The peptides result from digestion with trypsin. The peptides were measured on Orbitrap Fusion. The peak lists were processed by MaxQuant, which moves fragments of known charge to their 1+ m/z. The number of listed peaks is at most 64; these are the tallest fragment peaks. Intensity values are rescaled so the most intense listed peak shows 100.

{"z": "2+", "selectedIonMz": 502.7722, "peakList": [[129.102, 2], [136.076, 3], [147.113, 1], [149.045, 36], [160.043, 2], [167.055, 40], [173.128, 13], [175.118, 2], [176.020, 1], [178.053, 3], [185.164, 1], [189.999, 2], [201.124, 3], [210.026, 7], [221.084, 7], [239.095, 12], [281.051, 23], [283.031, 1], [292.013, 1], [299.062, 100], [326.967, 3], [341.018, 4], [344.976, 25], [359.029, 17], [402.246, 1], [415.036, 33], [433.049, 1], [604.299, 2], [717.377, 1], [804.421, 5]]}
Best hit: SLSLSDLNR (prob. 0.90)
Monoisotopic mass: 1003.5298 Da; Mass error: +0.0 ppm; Explained intensity: 8%; Bond coverage: 5 of 8; Order taken from the database: S1-L2, S5-D6, L7-N8
Labelled peaks:
a(2)+: 173.128
y(1)+: 175.118
b(2)+: 201.124
y(3)+: 402.246
y(5)+: 604.299
y(6)+: 717.377
y(7)+: 804.421